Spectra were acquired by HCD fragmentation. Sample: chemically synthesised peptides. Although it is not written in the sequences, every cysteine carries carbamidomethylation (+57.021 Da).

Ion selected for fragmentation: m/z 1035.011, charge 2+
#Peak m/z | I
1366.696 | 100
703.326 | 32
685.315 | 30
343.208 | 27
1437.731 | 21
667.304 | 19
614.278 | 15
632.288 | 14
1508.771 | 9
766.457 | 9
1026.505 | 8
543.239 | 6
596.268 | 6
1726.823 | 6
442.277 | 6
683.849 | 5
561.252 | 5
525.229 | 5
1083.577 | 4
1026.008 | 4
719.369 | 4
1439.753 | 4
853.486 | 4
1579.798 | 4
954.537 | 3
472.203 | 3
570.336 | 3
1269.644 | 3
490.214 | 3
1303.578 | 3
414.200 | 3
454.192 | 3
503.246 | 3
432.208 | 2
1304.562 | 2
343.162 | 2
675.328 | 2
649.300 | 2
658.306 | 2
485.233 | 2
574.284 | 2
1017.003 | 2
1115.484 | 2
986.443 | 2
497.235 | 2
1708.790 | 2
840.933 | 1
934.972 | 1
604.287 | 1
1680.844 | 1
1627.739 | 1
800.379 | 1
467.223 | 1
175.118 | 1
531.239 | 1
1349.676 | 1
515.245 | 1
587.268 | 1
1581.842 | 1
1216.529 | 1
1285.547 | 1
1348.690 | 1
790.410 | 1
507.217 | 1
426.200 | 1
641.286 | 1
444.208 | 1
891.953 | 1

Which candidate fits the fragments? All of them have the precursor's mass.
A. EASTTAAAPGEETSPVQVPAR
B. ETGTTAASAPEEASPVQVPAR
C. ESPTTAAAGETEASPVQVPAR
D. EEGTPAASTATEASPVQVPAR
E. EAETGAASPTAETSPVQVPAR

Option A. Ion matches (b and y): 29 for A, 20 for B, 12 for C, 10 for D and 17 for E.

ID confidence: very high, 99%
Fragment ions:
m/z 175.12: y1
m/z 343.21: y3
m/z 442.28: y4
m/z 472.20: b5-H2O
m/z 490.21: b5
m/z 543.24: b6-H2O
m/z 561.25: b6
m/z 570.34: y5
m/z 614.28: b7-H2O
m/z 632.29: b7
m/z 675.33: a8
m/z 683.85: y13^2
m/z 685.32: b8-H2O
m/z 703.33: b8
m/z 719.37: y14^2
m/z 766.46: y7
m/z 790.41: y16^2
m/z 800.38: b9
m/z 840.93: y17^2
m/z 853.49: y8
m/z 934.97: y19^2
m/z 954.54: y9
m/z 986.44: b11
m/z 1026.01: parent-H2O^2
m/z 1026.51: parent-NH3^2
m/z 1083.58: y10
m/z 1115.48: b12
m/z 1216.53: b13
m/z 1269.64: y12
m/z 1285.55: b14-H2O
m/z 1348.69: y13-H2O
m/z 1349.68: y13-NH3
m/z 1366.70: y13
m/z 1437.73: y14
m/z 1508.77: y15
m/z 1579.80: y16
m/z 1627.74: b17
m/z 1680.84: y17
m/z 1708.79: b18-H2O
m/z 1726.82: b18